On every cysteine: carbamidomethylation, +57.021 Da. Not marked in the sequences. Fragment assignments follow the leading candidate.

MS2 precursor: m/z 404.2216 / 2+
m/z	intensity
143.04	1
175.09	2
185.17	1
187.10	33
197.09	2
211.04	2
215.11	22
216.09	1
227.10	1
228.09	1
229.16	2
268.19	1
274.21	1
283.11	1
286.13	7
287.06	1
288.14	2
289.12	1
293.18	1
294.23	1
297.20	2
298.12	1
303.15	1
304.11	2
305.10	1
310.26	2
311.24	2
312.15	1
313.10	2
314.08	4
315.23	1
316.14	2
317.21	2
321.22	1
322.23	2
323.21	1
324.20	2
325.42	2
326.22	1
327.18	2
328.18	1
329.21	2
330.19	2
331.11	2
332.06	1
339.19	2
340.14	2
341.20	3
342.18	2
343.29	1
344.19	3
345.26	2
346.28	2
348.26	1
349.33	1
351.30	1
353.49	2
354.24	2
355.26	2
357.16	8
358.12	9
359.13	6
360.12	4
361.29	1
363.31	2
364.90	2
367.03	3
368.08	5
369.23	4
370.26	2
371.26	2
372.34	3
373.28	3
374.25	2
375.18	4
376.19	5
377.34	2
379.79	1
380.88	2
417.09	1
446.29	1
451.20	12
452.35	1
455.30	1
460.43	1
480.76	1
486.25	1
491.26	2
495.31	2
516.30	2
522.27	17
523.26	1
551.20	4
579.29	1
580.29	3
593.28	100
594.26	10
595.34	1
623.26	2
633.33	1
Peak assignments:
y3 451.20
y4 522.27
y5 593.28
b2 215.11
b4 357.16
b4-H2O 339.19
a2 187.10
a4 329.21
y3 isotope 452.35
y4 isotope 523.26
y5 isotope 594.26
Best match: TLAAFER (firm)
Monoisotopic mass: 806.4287 Da
Precursor error: -0.0 ppm
Explained intensity: 53%

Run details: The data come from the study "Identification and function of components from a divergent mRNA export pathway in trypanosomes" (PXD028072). The sample derives from Trypanosoma cruzi Dm28c. Recorded for this sample: strain: Dm28c; genotype: wild type. Digestion enzyme: trypsin. The mass spectrometer used for acquisition was LTQ Orbitrap XL ETD. The fragment scans are low resolution (about ±0.5 m/z).